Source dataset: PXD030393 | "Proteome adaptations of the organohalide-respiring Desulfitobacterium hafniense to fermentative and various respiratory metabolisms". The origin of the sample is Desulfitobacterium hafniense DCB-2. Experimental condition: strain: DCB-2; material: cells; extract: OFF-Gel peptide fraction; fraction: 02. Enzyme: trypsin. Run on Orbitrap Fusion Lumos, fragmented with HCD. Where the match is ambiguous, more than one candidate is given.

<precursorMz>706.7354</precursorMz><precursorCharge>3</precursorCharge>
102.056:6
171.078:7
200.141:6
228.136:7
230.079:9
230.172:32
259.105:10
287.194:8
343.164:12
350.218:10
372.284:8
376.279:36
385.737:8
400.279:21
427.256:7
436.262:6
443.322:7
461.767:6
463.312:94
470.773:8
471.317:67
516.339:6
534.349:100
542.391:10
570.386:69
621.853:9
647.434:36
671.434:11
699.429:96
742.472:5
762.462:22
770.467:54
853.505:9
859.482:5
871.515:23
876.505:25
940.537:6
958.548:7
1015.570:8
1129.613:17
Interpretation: (tmt)-GLAVEATSGNLNDLASK(tmt)
Reliability: 99%
Also possible: -
PTMs: a TMT 6/10/11-plex tag on the N-terminus and a TMT 6/10/11-plex tag on K17; Mass error: +5.2 ppm; Matched intensity: 93%; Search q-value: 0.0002; Taxon: Desulfitobacterium hafniense; Order taken from the database: none
Peak annotations:
102.056:6 imm E
171.078:7 ?
200.141:6 internal-NL-CO
228.136:7 internal-NL
230.079:9 internal-ND
230.172:32 tag ion
259.105:10 internal-SGN
287.194:8 b1
343.164:12 internal-LND
350.218:10 ?
372.284:8 a2
376.279:36 y1
385.737:8 ?
400.279:21 b2
427.256:7 ?
436.262:6 ?
443.322:7 a3
461.767:6 ?
463.312:94 y2
470.773:8 ?
471.317:67 b3
516.339:6 y3-H2O
534.349:100 y3
542.391:10 a4
570.386:69 b4
621.853:9 ?
647.434:36 y4
671.434:11 a5
699.429:96 b5
742.472:5 a6
762.462:22 y5
770.467:54 b6
853.505:9 b7-H2O
859.482:5 y6-NH3
871.515:23 b7
876.505:25 y6
940.537:6 b8-H2O
958.548:7 b8
1015.570:8 b9
1129.613:17 b10